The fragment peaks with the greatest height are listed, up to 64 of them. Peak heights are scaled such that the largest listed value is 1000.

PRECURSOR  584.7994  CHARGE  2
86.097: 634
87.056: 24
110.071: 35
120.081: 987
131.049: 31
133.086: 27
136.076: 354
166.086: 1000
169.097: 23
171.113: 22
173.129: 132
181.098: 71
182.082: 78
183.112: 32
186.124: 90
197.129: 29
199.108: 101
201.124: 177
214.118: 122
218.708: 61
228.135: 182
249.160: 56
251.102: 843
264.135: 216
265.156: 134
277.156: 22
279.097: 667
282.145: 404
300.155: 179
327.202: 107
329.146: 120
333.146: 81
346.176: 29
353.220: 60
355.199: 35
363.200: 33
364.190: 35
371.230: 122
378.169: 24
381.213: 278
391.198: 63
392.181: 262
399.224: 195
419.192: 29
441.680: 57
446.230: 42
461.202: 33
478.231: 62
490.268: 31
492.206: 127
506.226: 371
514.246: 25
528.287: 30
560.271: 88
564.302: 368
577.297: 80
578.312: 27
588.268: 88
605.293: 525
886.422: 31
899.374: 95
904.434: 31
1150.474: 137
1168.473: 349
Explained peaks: y1 +F at 166.09, y2 +V at 265.16, y5 +PTT at 564.30, b2 +DY at 279.10, b3 +I at 392.18, b4 +N at 506.23, b5 +V at 605.29, b8 +PTT at 904.43, b5-NH3 at 588.27, b8-H2O at 886.42, a2 at 251.10, a3 at 364.19, a4 at 478.23, a5 at 577.30, int PT-CO at 171.11, int TV-CO at 173.13, int PT-H2O at 181.10, int TV-H2O at 183.11, int NV-CO at 186.12, int VP at 197.13, int PT at 199.11, int TV at 201.12, int NV at 214.12, int IN at 228.14, int YI-CO at 249.16, int YI at 277.16, int PTT-H2O at 282.15, int PTT at 300.16, int INV at 327.20, int YIN at 391.20, int VPTT at 399.22, int YINV at 490.27, imm. L/I at 86.10, imm. N at 87.06, imm. F at 120.08, imm. Y at 136.08
ID: DYINVPTTVF (confidence 99%)
Mods: none
Chemical formula: C55H81N11O17
Precursor error: +2.6 ppm
Matched intensity: 79%
Protein match: Thioredoxin reductase 3 (TXNRD3, Q86VQ6)
Protein's organism: Homo sapiens
Order taken from the database: D1-Y2, P6-T8

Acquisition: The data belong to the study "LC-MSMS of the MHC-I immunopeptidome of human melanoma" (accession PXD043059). The sample was taken from Homo sapiens. Conditions of this sample: extract: MHC class I immunoprecipitated peptides. No protease was used to prepare these peptides. The spectra were recorded on orbitrap.